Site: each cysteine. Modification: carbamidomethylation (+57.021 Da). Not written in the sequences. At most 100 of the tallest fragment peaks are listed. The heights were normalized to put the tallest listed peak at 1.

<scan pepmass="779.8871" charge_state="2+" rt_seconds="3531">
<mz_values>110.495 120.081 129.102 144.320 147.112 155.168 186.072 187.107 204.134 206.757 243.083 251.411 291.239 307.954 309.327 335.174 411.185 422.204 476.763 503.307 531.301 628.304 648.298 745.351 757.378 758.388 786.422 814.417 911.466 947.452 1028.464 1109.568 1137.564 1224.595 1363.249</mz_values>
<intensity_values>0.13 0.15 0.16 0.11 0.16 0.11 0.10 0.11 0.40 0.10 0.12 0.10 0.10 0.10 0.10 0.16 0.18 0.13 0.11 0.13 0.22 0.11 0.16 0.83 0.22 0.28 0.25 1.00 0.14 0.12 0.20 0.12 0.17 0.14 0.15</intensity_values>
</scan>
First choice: RFNLPGEPPESMGK
Est. probability: 0.99
Lower-ranked matches: none in contention
Modifications: none
Elemental formula: C68H107N19O21S
Precursor mass error: -0.8 ppm
Matched intensity: 72%
Bond coverage: 8 of 13
Organism: Sparus aurata
Explained peaks: Imm-F (120.08); y1-H2O (129.10); y1 (147.11); y2-NH3 (187.11); y2 (204.13); y3 (335.17); internal PPES (411.19); y4 (422.20); a4 (503.31); b4 (531.30); y12²⁺ (628.30); y6 (648.30); y7 (745.35); a7 (786.42); b7 (814.42); b8 (911.47); y10 (1028.46); a10 (1109.57); b10 (1137.56); b11 (1224.60)

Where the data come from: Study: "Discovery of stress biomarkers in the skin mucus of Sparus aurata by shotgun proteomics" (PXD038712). Species of origin: Sparus aurata. Sample conditions: material: skin mucus; treatment: hypoxia. The peptides result from digestion with trypsin. Instrument | Q Exactive.